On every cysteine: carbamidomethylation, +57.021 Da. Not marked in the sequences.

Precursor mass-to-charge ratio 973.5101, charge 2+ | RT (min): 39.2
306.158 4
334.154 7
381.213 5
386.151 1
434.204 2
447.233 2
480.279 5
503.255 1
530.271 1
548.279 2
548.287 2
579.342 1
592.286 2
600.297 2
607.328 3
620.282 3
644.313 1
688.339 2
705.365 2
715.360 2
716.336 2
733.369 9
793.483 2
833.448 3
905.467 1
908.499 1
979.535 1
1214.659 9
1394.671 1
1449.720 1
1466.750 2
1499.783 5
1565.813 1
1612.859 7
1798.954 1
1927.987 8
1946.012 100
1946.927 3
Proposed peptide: FWITNAPHADTLVVYAK 99%
PTMs: none | Theoretical neutral mass: 1945.0098 Da | Matched intensity: 80% | Species: Caulobacter vibrioides | Measured neutral mass: 1945.006 Da | Order not fixed by the main ion series: N5-A6, P7-H8, T11-L12, Y15-K17
Peak labels:
306.158 4 a2
334.154 7 b2
381.213 5 y3
386.151 1 none
434.204 2 none
447.233 2 b3
480.279 5 y4
503.255 1 none
530.271 1 b4-H2O
548.279 2 none
548.287 2 b4
579.342 1 y5
592.286 2 none
600.297 2 none
607.328 3 y11²⁺
620.282 3 none
644.313 1 b5-H2O
688.339 2 none
705.365 2 none
715.360 2 b6-H2O
716.336 2 b6-NH3
733.369 9 b6
793.483 2 y7
833.448 3 none
905.467 1 none
908.499 1 y8
979.535 1 y9
1214.659 9 none
1394.671 1 none
1449.720 1 b13-NH3
1466.750 2 b13
1499.783 5 y14
1565.813 1 b14
1612.859 7 y15
1798.954 1 y16
1927.987 8 none
1946.012 100 prec
1946.927 3 none

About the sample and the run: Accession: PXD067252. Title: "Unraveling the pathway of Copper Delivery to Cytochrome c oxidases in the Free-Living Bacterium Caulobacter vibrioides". Sample origin: Caulobacter vibrioides NA1000. The sample: strain: NA1000; material: whole cells. Cleaved with trypsin. Run on timsTOF Pro.